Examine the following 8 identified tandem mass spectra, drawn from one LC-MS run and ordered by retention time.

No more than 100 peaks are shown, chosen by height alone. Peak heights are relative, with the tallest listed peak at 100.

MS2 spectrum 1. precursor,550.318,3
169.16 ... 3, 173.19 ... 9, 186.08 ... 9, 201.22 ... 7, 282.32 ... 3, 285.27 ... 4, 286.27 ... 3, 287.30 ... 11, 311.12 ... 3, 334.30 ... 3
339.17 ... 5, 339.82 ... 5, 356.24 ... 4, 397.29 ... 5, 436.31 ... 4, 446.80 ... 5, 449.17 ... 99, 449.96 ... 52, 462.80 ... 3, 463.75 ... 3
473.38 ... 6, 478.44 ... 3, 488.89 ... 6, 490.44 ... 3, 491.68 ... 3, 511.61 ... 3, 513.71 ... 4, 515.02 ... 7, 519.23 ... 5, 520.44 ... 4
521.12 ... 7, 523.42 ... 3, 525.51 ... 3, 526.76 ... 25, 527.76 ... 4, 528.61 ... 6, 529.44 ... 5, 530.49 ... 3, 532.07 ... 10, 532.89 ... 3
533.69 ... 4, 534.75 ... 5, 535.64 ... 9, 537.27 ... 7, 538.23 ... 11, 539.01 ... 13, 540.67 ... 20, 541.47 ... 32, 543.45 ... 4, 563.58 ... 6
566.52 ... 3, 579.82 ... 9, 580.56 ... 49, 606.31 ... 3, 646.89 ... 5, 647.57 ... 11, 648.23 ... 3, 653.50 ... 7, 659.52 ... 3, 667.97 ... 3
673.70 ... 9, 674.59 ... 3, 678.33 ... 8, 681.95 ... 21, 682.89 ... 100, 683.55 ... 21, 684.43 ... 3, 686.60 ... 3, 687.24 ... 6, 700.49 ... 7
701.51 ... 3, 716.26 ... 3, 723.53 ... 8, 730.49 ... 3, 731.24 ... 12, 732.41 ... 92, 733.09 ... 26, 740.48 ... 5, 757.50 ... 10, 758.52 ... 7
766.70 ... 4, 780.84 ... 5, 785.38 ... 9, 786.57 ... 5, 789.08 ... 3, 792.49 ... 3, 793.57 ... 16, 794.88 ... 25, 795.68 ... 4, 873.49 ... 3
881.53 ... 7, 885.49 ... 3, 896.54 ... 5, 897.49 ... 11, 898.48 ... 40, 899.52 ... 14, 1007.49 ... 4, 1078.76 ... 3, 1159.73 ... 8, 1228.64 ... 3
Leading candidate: ANVAK(+6)PGLVDDFEK(+6)K(+6)
Reliability: 99%
Theoretical neutral mass: 1647.9330 Da
Protein's organism: Mus musculus
Annotation: {"186.08": "b2", "285.27": "b3", "287.30": "y2", "356.24": "b4", "446.80": "y7^2", "490.44": "b5", "526.76": "y14^3", "532.07": "y9^2", "580.56": "y10^2", "647.57": "y11^2", "678.33": "y5", "681.95": "b13^2", "682.89": "y12^2", "723.53": "y13-18^2", "732.41": "y13^2", "757.50": "b8", "793.57": "y6", "1159.73": "y10"}

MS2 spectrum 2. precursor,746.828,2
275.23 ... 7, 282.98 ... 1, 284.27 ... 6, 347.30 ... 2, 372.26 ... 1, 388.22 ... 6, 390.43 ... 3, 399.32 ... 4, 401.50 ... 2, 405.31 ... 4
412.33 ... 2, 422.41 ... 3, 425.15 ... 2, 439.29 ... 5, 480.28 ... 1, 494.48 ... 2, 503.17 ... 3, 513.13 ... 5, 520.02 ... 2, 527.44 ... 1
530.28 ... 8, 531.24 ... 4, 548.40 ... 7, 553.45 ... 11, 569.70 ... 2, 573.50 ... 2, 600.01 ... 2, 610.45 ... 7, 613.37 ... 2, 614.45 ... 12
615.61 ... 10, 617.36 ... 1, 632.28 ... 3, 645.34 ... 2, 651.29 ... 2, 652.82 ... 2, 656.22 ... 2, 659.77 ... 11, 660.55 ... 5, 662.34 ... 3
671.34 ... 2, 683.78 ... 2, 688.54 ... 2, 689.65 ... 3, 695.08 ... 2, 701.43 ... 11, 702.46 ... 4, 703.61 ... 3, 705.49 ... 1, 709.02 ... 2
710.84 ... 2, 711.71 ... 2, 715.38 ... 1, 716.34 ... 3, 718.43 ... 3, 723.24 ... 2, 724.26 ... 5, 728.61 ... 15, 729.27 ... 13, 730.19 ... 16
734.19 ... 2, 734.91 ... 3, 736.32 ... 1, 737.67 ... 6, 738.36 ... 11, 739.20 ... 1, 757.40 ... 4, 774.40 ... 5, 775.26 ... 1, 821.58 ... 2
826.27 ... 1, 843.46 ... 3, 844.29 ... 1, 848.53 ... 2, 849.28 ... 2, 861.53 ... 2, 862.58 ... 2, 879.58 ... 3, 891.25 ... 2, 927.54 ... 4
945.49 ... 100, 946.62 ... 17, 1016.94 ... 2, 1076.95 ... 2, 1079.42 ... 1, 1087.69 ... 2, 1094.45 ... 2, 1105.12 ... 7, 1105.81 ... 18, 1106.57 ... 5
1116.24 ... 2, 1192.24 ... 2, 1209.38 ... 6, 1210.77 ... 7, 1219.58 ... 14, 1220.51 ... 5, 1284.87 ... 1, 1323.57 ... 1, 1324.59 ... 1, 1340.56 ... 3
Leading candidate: SSVNC(cam)PFSSQDMK(+6)
Reliability: 99%
Theoretical neutral mass: 1491.6429 Da
Protein's organism: Mus musculus
Annotation: {"284.27": "y2", "388.22": "b4", "399.32": "y3", "530.28": "b5-18", "548.40": "b5", "553.45": "y9^2", "610.45": "y10^2", "614.45": "y5", "659.77": "y11^2", "701.43": "y6", "702.46": "y6 isotope", "774.40": "b7-18", "775.26": "b7-18 isotope", "848.53": "y7", "861.53": "b8-18", "879.58": "b8", "927.54": "y8-18", "945.49": "y8", "946.62": "y8 isotope", "1094.45": "b10", "1105.81": "y9", "1209.38": "b11", "1219.58": "y10", "1220.51": "y10 isotope", "1340.56": "b12"}

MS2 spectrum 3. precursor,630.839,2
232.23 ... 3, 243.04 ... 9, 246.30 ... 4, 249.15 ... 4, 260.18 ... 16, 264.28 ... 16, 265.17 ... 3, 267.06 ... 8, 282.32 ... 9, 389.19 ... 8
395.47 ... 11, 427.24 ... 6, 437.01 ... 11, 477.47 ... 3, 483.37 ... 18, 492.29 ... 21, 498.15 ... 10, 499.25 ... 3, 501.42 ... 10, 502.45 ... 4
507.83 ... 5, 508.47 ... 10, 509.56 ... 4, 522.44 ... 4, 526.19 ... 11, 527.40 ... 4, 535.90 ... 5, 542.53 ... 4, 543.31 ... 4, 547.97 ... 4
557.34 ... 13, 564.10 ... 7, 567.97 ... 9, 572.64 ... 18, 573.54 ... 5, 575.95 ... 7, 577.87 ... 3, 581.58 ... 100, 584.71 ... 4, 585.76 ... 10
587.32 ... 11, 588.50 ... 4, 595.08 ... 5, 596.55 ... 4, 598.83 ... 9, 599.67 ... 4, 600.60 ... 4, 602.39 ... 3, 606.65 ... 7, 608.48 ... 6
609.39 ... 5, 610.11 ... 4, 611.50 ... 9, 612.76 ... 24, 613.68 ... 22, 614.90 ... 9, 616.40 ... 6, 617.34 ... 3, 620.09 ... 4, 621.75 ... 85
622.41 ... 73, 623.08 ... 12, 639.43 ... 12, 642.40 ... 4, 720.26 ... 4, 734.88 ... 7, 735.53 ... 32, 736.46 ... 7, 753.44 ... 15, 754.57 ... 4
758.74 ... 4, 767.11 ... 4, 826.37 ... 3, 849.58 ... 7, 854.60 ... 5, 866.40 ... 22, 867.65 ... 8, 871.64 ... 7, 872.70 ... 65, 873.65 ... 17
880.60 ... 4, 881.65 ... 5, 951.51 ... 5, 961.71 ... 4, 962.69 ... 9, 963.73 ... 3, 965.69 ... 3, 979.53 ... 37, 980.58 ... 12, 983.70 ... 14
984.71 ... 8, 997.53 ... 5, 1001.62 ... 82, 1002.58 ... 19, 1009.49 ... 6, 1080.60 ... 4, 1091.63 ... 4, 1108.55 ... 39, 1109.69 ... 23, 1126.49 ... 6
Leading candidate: VC(cam)EHLNLLEK(+6)
Reliability: 99%
Theoretical neutral mass: 1259.6639 Da
Annotation: {"232.23": "a2", "260.18": "b2", "264.28": "y2-18", "282.32": "y2", "389.19": "b3", "437.01": "y7^2", "501.42": "y8^2", "508.47": "y4", "509.56": "y4 isotope", "526.19": "b4", "581.58": "y9^2", "621.75": "prec-18^2", "622.41": "y5", "639.43": "b5", "735.53": "y6", "753.44": "b6", "754.57": "b6 isotope", "854.60": "y7-18", "866.40": "b7", "872.70": "y7", "873.65": "y7 isotope", "979.53": "b8", "980.58": "b8 isotope", "1001.62": "y8", "1002.58": "y8 isotope", "1080.60": "a9", "1091.63": "b9-17", "1108.55": "b9", "1109.69": "b9 isotope"}

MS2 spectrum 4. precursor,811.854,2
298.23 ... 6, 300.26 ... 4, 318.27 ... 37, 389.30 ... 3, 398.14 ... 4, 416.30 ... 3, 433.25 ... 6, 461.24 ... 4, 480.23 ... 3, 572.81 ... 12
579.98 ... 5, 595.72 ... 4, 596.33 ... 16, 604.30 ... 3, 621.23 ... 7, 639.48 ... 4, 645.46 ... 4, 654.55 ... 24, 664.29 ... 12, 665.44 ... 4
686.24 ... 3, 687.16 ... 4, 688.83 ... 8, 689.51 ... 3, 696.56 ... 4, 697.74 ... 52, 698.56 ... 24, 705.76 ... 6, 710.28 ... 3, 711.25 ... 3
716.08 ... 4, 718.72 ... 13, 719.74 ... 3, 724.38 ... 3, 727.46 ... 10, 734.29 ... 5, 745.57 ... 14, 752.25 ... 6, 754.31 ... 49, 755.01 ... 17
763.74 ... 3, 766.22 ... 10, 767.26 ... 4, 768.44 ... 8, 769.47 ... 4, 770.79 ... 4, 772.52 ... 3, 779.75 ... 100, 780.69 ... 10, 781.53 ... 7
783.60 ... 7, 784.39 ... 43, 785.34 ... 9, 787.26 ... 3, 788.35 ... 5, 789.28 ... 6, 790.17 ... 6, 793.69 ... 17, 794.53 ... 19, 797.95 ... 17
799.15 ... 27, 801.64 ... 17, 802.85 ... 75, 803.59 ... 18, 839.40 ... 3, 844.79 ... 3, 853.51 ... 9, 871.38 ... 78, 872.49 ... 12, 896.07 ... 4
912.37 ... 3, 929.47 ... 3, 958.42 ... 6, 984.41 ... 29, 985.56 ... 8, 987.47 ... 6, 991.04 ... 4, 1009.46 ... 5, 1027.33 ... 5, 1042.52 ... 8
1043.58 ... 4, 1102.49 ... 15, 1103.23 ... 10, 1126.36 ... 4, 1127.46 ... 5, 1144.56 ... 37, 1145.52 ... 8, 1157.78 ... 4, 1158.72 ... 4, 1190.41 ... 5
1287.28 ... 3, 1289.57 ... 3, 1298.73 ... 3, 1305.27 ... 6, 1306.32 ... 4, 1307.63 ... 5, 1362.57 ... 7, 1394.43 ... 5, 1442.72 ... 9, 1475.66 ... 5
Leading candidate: DLSYC(cam)LSGMYDHR(+6)
Reliability: 99%
Theoretical neutral mass: 1621.6960 Da
Protein's organism: Mus musculus
Annotation: {"298.23": "b3-18", "300.26": "y2-18", "318.27": "y2", "416.30": "y3-17", "433.25": "y3", "461.24": "b4-18", "572.81": "y9^2", "596.33": "y4", "621.23": "b5-18", "654.55": "y10^2", "688.83": "y11-18^2", "697.74": "y11^2", "724.38": "a6", "727.46": "y5", "734.29": "b6-18", "745.57": "y12-18^2", "754.31": "y12^2", "784.39": "y6", "785.34": "y6 isotope", "802.85": "prec-18^2", "839.40": "b7", "853.51": "y7-18", "871.38": "y7", "872.49": "y7 isotope", "984.41": "y8", "985.56": "y8 isotope", "1009.46": "b9-18", "1127.46": "y9-17", "1144.56": "y9", "1145.52": "y9 isotope", "1289.57": "y10-18", "1307.63": "y10", "1442.72": "b12"}

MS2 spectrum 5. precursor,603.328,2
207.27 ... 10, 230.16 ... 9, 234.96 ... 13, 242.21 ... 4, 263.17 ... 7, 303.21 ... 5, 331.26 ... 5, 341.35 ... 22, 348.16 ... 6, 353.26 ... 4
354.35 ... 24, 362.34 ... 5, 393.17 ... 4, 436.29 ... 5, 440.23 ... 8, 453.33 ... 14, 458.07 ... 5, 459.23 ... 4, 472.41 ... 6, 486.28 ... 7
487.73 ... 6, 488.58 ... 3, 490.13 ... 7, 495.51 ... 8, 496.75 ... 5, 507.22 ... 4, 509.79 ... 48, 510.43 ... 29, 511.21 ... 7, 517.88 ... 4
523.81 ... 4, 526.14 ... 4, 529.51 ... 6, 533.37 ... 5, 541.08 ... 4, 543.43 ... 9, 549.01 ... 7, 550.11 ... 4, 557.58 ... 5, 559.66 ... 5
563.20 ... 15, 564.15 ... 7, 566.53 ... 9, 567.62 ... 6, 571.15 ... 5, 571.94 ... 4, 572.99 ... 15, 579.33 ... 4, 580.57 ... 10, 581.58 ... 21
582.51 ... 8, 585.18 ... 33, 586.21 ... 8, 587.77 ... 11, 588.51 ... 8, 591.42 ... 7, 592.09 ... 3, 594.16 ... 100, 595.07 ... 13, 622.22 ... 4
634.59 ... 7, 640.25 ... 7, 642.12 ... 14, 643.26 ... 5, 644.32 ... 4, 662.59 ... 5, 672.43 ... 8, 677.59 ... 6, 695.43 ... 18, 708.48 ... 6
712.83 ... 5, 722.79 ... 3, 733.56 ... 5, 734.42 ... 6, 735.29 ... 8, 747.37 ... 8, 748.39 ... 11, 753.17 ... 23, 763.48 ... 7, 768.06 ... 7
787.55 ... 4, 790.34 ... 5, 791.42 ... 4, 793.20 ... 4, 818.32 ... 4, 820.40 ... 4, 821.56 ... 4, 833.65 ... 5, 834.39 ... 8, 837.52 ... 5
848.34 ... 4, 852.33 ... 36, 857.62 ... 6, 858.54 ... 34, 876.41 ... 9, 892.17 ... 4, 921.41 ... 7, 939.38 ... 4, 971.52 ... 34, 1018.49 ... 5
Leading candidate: SFLYEIVSNK(+6)
Reliability: 99%
Theoretical neutral mass: 1204.6435 Da
Protein's organism: Mus musculus
Annotation: {"207.27": "a2", "234.96": "b2", "354.35": "y3", "436.29": "y4-17", "453.33": "y4", "566.53": "y5", "594.16": "prec-18^2", "622.22": "b5-18", "640.25": "b5", "695.43": "y6", "735.29": "b6-18", "834.39": "b7-18", "852.33": "b7", "858.54": "y7", "921.41": "b8-18", "939.38": "b8", "971.52": "y8"}

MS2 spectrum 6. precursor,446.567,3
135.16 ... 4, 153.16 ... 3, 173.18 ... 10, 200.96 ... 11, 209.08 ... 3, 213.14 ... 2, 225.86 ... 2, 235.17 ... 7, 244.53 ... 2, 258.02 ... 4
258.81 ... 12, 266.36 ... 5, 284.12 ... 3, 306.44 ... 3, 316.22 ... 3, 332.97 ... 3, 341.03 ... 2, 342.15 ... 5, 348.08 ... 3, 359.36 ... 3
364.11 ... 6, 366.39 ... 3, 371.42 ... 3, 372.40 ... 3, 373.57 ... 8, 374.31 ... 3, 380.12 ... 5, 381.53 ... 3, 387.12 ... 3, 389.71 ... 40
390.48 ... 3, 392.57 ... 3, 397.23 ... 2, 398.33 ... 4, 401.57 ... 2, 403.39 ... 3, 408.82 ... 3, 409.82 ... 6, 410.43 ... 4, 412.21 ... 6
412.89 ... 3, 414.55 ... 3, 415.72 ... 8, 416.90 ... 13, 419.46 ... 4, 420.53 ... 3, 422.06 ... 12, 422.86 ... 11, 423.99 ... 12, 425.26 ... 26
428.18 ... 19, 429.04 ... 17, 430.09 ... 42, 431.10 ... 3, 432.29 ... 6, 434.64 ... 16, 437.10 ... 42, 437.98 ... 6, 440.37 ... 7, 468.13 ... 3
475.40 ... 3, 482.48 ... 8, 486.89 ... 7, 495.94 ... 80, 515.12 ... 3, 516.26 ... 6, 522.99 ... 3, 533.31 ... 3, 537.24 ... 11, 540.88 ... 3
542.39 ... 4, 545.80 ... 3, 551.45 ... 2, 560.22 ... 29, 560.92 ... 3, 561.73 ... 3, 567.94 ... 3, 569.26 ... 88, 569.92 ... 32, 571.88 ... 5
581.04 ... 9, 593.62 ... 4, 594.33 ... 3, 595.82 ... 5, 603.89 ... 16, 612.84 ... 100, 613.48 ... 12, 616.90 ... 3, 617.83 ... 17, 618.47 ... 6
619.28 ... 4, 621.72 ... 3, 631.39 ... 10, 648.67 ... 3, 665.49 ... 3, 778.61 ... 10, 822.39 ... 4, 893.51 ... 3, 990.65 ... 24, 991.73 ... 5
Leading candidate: ISM(ox)PDFDLHLK(+6)
Reliability: 99%
Theoretical neutral mass: 1336.6793 Da
Protein's organism: Mus musculus
Annotation: {"153.16": "y1", "173.18": "a2", "200.96": "b2", "258.81": "y4^2", "266.36": "y2", "389.71": "y6^2", "495.94": "y8^2", "537.24": "b9^2", "560.22": "b5", "569.26": "y9^2", "603.89": "y10-18^2", "612.84": "y10^2", "631.39": "y5", "778.61": "y6", "822.39": "b7", "893.51": "y7", "990.65": "y8", "991.73": "y8 isotope"}

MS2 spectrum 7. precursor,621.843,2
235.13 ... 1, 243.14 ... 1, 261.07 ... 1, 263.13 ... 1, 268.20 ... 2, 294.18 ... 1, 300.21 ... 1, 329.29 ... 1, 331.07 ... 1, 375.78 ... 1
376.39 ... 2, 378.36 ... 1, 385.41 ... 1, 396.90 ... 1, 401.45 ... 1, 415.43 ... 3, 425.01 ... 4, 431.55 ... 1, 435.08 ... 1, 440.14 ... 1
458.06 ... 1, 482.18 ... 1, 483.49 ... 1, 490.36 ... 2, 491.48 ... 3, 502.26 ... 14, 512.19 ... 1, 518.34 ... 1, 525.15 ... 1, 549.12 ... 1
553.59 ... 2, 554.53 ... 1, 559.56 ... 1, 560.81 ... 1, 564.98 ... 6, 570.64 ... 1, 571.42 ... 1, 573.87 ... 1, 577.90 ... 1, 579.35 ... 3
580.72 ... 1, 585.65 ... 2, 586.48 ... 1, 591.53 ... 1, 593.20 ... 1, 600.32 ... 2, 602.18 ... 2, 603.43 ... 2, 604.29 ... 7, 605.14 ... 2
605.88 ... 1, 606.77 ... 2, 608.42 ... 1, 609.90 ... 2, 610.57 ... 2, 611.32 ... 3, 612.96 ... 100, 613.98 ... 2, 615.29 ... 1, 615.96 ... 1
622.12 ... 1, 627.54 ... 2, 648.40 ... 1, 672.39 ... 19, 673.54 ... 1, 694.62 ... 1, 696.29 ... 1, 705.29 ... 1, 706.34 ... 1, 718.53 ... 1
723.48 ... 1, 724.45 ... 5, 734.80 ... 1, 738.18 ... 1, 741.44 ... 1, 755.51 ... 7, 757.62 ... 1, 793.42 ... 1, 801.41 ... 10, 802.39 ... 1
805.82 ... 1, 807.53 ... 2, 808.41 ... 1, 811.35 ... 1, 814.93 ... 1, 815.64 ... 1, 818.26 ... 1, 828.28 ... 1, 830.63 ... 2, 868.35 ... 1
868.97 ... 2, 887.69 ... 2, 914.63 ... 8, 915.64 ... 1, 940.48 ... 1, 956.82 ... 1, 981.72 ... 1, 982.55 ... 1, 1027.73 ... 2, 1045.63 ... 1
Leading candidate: QSILEGLSFSR(+6)
Reliability: 99%
Theoretical neutral mass: 1241.6711 Da
Protein's organism: Mus musculus
Annotation: {"415.43": "y3", "502.26": "y4", "600.32": "a6", "611.32": "b6-17", "612.96": "prec-18^2", "672.39": "y6", "673.54": "y6 isotope", "724.45": "b7-17", "801.41": "y7", "802.39": "y7 isotope", "914.63": "y8", "915.64": "y8 isotope", "1027.73": "y9"}

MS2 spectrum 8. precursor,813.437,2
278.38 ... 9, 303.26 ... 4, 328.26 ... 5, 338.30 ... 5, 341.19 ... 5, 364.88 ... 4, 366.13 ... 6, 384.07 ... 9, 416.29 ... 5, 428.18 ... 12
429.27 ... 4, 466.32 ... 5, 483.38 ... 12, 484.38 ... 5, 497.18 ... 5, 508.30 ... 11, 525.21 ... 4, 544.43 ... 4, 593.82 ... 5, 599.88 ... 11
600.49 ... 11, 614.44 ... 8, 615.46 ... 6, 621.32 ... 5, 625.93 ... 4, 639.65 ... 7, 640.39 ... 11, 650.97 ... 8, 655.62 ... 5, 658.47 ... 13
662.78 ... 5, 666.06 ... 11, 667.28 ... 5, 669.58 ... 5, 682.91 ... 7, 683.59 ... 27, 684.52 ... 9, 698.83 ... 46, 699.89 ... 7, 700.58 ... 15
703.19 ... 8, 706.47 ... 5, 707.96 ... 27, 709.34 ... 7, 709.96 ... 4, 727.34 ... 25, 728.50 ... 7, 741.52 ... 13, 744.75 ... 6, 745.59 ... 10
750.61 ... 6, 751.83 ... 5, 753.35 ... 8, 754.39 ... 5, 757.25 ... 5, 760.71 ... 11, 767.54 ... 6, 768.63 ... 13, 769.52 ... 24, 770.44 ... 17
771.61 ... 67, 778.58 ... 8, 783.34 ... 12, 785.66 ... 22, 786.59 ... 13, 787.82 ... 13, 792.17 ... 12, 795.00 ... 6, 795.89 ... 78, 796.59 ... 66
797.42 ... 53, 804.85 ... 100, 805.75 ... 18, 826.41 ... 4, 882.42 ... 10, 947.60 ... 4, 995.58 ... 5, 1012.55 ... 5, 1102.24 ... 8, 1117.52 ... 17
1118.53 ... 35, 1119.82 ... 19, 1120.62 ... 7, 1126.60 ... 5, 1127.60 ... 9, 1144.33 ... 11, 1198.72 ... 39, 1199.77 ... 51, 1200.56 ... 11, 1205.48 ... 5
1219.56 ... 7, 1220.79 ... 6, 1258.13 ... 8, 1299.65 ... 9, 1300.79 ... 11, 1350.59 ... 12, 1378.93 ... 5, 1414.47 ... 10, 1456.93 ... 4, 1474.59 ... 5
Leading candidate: IVNTPFQVLMNSEK(+6)
Reliability: 99%
Theoretical neutral mass: 1624.8590 Da
Protein's organism: Mus musculus
Annotation: {"428.18": "b4", "429.27": "b4 isotope", "466.32": "y4-17", "483.38": "y4", "484.38": "y4 isotope", "508.30": "b5-17", "525.21": "b5", "599.88": "y10^2", "614.44": "y5", "709.34": "y6-18", "727.34": "y6", "728.50": "y6 isotope", "783.34": "b7-17", "804.85": "prec-18^2", "826.41": "y7", "882.42": "b8-17", "995.58": "b9-17", "1012.55": "b9", "1126.60": "b10-17", "1198.72": "y10", "1299.65": "y11", "1456.93": "b13-17"}

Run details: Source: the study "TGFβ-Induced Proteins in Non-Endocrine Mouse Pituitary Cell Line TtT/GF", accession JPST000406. Sampled organism(s): Mus musculus. TtT/GF cells SILAC-labelled (light Arg/Lys vs 13C6 Arg/Lys); vehicle (light) mixed with TGFβ or SB431542 (heavy) samples; proteins fractionated into about 24 fractions; LC-MS/MS on LTQ Orbitrap. Experimental condition: strain: TtT/GF; material: cultured cells; silac mix: vehicle (light) and SB431542 TGFβ receptor I inhibitor (heavy); fraction: fraction 10. Cleaved with trypsin. The spectra were recorded on LTQ Orbitrap. MS2 resolution: low (0.5 m/z tolerance).